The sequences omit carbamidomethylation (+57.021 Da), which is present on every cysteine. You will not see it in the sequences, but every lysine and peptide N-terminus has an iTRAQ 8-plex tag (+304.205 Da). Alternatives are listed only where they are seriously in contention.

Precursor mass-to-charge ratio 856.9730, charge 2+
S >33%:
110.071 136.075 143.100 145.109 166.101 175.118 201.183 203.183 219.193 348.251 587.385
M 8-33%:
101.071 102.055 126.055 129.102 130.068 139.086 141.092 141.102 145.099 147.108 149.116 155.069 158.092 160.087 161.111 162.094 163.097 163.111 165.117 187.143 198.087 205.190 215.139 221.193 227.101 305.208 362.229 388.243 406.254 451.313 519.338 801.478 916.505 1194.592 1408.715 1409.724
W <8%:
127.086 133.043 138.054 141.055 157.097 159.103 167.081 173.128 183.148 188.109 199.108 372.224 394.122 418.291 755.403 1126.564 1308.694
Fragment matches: 136.075 imm. Y, 158.092 y(1)-NH3, 175.118 y(1), 372.224 y(3)-NH3, 406.254 b(1), 519.338 b(2), 587.385 y(5), 801.478 y(7), 916.505 y(8), 1126.564 b(7), 1194.592 y(10)
Putative peptide: TLYDDVDVVTIR
Reliability: confident
Close rivals: none
PTMs: only the fixed ones; Calculated mass: 1711.9299 Da; Precursor mass error: +0.9 ppm; Explained intensity: 19%; Cleavages seen: 6 of 11; Protein: Probable isocitrate dehydrogenase [NAD] subunit alpha, mitochondrial (Idh3a, Q9VWH4); Position in protein: 151-162; Observed mass: 1711.931 Da

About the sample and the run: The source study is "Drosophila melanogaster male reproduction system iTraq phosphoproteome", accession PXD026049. The sample derives from Drosophila melanogaster. Male reproductive systems (testis, accessory gland, ejaculatory duct and bulb) dissected; proteins extracted, digested, iTRAQ-labelled, phosphopeptides enriched with TiO2; LC-MS/MS on Q Exactive HF. Experimental condition: material: male reproductive system (testis, accessory gland, ejaculatory duct, ejaculatory bulb); extract: TiO2 phosphopeptide enrichment; mixed conditions: Wolbachia wMel-infected and uninfected males, 3 replicates each. The digesting enzyme was trypsin. Note that the data were acquired on Q Exactive HF with HCD fragmentation.